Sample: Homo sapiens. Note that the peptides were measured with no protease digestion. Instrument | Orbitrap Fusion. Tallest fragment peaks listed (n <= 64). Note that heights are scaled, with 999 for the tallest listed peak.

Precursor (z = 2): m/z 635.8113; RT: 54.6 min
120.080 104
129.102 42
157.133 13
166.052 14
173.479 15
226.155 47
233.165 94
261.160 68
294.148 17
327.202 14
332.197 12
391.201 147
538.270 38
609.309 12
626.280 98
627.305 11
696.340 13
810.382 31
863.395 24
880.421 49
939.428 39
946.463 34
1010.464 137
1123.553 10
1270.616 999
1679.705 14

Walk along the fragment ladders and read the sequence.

Precursor neutral mass is 1269.608 Da (m/z 635.8113, charge state 2+).

y series, read from the C-terminus, beginning at water plus a proton (19.018):
y1 166.052: +147.034 = M(+15.99)
y2 294.148: +128.096 = K
y3 391.201: +97.053 = P
y4 538.270: +147.069 = F
y5 609.309: +71.039 = A
y6 696.340: +87.031 = S
y7 810.382: +114.042 = N
y8 939.428: +129.046 = E
y9 1010.464: +71.036 = A
y10 1123.553: +113.089 = L/I
Delta (MH+ - last y): 147.06 = F

Beginning at a proton (1.007), read the b ions from the N-terminus:
b2 261.160: +260.153 = tentatively F + L/I, order unknown
b3 332.197: +71.037 = A
b? 880.421: +548.224 = residues not identified by this step
From the last b ion to the whole peptide (MH+, less water): 372.18 = residues not identified by this step

The peptide assignment is FLAENSAFPKM[Oxidation], for which the calculated mass is 1269.606 Da. Telling L from I takes more than these masses.

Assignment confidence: firm
Identified fragments: [(120.080, "F immonium"), (166.052, "y1"), (233.165, "a2"), (261.160, "b2"), (294.148, "y2"), (327.202, "y3-CH4SO"), (332.197, "b3"), (391.201, "y3"), (538.270, "y4"), (609.309, "y5"), (627.305, "prec-NH3++"), (696.340, "y6"), (810.382, "y7"), (863.395, "b8-NH3"), (880.421, "b8"), (939.428, "y8"), (946.463, "y9-CH4SO"), (1010.464, "y9"), (1123.553, "y10"), (1270.616, "prec")]